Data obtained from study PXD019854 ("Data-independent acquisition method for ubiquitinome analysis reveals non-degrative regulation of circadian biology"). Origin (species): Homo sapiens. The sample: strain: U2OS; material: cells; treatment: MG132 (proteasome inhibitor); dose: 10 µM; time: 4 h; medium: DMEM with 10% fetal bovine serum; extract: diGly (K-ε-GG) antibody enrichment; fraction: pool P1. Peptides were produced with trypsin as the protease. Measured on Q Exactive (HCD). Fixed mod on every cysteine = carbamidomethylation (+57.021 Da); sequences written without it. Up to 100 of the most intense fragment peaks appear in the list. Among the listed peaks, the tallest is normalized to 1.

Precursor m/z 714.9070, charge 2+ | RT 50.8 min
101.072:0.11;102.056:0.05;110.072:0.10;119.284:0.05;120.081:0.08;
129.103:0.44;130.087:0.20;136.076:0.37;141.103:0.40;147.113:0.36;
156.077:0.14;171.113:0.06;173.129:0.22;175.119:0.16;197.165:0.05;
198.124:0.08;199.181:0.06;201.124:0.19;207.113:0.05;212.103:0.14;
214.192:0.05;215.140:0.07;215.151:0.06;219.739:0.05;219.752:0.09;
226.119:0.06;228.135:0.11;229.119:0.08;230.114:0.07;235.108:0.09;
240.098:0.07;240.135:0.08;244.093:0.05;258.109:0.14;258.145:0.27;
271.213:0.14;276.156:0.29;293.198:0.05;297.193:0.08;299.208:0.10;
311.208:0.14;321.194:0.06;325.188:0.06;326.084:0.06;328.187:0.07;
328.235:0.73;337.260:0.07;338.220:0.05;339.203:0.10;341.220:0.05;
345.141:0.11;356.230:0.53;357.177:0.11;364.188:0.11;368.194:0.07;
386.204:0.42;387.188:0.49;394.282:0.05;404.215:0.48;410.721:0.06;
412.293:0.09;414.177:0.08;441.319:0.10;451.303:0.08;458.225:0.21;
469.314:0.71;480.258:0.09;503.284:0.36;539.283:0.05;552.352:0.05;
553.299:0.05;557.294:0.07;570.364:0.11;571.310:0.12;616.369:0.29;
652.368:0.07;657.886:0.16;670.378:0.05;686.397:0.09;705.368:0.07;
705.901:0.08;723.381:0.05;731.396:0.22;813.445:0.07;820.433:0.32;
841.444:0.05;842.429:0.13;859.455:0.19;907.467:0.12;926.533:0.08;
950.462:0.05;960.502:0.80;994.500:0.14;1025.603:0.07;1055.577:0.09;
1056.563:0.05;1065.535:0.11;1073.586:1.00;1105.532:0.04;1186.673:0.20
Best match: K[GG]LLTQDLVQEK
Certainty: 0.50
Could also be: K[GG]LITQDLVQEK [0.50]
I/L variants: identical fragment masses.
Observed mass: 1427.799 Da
Peak identities under the best match:
ion	m/z
y1	147.113
y2	276.156
y3	404.215
y4	503.284
y5	616.369
y6	731.396
y7	859.455
y8	960.502
y9	1073.586
y10	1186.673
b2	356.230
b3	469.314
b4	570.364
b6	813.445
b7	926.533
b8	1025.603
y1-H2O	129.103
y1-NH3	130.087
y2-H2O	258.145
y3-H2O	386.204
y3-NH3	387.188
y7-H2O	841.444
y7-NH3	842.429
y9-H2O	1055.577
y9-NH3	1056.563
b2-H2O	338.220
b2-NH3	339.203
b3-H2O	451.303
b4-H2O	552.352
a1	215.151
a2	328.235
a3	441.319
p-H2O++	705.901
int DL-CO	201.124
int TQ-H2O	212.103
int LT	215.140
int VQ	228.135
int DL	229.119
int TQ	230.114
int QE-H2O	240.098
int QD	244.093
int QE	258.109
int DLV	328.187
int LVQ	341.220
int TQD	345.141
int QDL	357.177
int LTQD	458.225
immonium Q	101.072
immonium E	102.056